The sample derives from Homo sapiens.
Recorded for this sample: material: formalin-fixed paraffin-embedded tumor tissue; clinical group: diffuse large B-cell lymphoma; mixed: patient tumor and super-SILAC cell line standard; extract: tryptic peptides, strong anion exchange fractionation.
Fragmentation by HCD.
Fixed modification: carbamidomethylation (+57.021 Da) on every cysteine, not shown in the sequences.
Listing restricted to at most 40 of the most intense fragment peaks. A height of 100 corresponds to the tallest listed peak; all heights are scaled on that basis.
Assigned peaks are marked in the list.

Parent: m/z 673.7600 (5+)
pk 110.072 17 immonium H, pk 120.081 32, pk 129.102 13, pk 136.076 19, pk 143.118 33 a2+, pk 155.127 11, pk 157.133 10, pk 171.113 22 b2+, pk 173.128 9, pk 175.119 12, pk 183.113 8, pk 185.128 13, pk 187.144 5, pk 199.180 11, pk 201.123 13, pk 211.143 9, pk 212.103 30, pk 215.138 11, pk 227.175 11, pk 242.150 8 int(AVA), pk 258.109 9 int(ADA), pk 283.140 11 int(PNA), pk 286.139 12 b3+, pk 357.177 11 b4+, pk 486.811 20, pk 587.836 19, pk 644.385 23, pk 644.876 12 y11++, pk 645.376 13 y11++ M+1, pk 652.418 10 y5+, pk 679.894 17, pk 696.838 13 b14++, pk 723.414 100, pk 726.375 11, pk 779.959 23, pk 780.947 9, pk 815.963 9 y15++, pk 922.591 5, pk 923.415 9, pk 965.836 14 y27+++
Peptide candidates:
  VADALTNAVAHVDDMPNALSALSDLHAHKLRV: fairly high, 90%
PTMs: none | Elemental formula: C145H238N44O46S | Monoisotopic mass: 3363.7358 Da | Intensity explained: 30% | Backbone bonds with an ion: 8 of 31 | Taxon: Homo sapiens | Order not shown by the fragments: V1-A2, T6-D14, M15-N17, A18-A21, L22-A27, H28-V32